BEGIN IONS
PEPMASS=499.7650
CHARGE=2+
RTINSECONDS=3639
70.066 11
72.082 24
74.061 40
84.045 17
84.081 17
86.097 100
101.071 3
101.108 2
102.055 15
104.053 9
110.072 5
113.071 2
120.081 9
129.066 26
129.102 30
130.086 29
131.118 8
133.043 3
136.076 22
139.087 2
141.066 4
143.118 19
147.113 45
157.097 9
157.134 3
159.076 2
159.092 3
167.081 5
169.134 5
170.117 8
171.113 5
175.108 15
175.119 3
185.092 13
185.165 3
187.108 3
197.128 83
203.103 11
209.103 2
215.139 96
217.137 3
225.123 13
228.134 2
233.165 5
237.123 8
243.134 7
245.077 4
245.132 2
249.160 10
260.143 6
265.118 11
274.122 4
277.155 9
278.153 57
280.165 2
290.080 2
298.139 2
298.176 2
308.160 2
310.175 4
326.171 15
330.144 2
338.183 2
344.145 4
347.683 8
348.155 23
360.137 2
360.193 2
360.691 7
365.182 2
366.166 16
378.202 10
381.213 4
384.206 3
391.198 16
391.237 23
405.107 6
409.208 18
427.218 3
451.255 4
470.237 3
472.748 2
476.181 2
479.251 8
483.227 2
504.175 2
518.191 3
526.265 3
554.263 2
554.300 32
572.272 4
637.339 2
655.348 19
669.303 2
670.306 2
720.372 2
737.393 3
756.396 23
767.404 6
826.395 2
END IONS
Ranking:
1) EITTYIMK | confident
Modified residues: none
Elemental formula: C45H75N9O14S
Calculated monoisotopic mass: 997.5154 Da
Intensity explained: 66%
Precursor neutral mass: 997.515 Da
Order not shown by the fragments: E1-I2
Matched peaks:
* 86.097 = immonium L/I
* 215.139 = a2
* 278.153 = y2
* 147.113 = y1
* 74.061 = immonium T
* 554.300 = y4
* 129.102 = y1-H2O
* 130.086 = y1-NH3
* 756.396 = y6
* 391.237 = y3
* 348.155 = internal TTY-H2O
* 136.076 = immonium Y
* 655.348 = y5
* 84.081 = immonium K-NH3
* 84.045 = immonium E-H2O
* 366.166 = internal TTY
* 102.055 = a1
* 175.108 = internal TT-CO
* 326.171 = b3-H2O
* 185.092 = internal TT-H2O
* 225.123 = b2-H2O
* 203.103 = internal TT
* 265.118 = internal TY
* 249.160 = internal YI-CO
* 378.202 = internal TYI
* 277.155 = internal YI
* 104.053 = immonium M
* 479.251 = internal ITTY
* 237.123 = internal TY-CO
* 243.134 = b2
* 260.143 = y2-H2O
* 217.137 = internal IM-CO
* 427.218 = b4-H2O
* 245.132 = internal IM
* 101.108 = immonium K
* 360.193 = internal TYI-H2O
* 637.339 = y5-H2O

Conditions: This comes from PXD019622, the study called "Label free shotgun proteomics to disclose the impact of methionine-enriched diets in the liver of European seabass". The sample analysed here came from Dicentrarchus labrax. Recorded for this sample: material: liver; time: 85 days of feeding. The proteins were cleaved with trypsin. Acquisition was done on Q Exactive.